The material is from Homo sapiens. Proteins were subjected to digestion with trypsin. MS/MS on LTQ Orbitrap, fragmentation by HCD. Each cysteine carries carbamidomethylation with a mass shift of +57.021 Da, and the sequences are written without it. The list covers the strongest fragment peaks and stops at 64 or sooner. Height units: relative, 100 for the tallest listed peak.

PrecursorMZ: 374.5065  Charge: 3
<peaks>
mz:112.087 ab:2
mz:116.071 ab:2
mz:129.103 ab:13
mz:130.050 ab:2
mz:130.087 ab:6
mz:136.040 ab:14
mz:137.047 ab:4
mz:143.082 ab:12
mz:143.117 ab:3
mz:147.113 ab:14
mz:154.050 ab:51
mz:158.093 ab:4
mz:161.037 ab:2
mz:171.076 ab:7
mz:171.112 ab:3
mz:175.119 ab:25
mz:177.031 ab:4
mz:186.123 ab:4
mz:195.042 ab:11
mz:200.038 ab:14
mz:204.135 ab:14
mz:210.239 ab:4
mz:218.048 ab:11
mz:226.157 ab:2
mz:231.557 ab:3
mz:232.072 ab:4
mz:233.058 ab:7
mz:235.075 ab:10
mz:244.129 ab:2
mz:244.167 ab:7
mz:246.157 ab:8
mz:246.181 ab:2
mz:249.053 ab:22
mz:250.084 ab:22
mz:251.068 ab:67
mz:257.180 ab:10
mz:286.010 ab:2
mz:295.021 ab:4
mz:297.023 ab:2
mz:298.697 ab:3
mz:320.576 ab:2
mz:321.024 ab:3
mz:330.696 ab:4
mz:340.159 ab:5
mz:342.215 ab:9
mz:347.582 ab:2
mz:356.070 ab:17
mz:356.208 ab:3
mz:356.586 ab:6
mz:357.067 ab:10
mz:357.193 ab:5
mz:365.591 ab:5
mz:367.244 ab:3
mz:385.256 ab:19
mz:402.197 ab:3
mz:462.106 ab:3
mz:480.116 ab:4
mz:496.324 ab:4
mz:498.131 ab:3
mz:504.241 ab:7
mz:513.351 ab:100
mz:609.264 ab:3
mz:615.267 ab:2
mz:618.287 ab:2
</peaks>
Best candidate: KDSASEEEAR
Confidence in the match: 90%
Also possible: none close
PTMs: none
Monoisotopic mass: 1120.4996 Da
Intensity explained: 9%
Taxon: Homo sapiens
Precursor neutral mass: 1120.498 Da
Peak assignments: immonium R-NH3 112.09 | y1-NH3 158.09 | y1 175.12 | b2 244.13 | y2 246.16 | y3-H2O 357.19 | b4 402.20 | y4 504.24 | y5-H2O 615.27